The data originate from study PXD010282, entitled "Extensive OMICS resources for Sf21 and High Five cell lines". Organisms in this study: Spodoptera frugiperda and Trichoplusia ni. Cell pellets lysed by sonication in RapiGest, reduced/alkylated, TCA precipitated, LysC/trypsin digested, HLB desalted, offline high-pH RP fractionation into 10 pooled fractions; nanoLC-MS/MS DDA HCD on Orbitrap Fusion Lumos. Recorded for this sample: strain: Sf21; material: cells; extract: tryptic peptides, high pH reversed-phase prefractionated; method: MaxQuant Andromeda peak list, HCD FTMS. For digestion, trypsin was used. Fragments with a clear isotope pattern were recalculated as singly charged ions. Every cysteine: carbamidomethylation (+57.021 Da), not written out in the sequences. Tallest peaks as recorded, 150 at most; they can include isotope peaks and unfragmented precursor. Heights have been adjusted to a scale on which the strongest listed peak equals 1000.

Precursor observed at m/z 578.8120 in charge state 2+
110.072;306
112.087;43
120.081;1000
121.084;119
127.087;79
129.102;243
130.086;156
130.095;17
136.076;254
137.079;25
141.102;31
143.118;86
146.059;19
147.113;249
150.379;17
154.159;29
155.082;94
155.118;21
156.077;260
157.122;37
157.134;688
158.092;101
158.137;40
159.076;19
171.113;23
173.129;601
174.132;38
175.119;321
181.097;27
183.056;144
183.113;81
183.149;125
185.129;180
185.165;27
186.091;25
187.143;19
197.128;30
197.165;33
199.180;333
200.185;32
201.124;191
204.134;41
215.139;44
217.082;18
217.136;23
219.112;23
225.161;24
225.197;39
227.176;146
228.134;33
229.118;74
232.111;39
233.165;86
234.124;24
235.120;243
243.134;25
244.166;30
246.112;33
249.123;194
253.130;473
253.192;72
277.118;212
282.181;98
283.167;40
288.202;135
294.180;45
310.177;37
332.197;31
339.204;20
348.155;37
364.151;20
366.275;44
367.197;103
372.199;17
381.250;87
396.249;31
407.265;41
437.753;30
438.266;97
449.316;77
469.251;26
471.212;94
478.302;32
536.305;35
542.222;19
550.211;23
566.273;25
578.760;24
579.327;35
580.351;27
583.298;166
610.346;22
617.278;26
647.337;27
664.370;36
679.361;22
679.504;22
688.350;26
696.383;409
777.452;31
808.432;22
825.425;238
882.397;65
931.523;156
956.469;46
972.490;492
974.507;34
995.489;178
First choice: AIFEINFFR [99%]
PTMs: none; Elemental formula: C57H81N13O13; Calculated mass: 1155.6077 Da; Matched intensity: 34%; Backbone bonds with an ion: 6 of 8; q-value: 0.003; Peptide ends: one end was not made by the enzyme
Fragment matches: 175.119 y1, 469.251 y3, 583.298 y4, 696.383 y5, 825.425 y6, 972.490 y7, 185.129 b2, 332.197 b3, 158.092 y1-NH3, 566.273 y4-NH3, 679.361 y5-NH3, 157.134 a2, 112.087 imm R-NH3, 120.081 imm F, 121.084 imm F iso1, 158.137 a2 iso1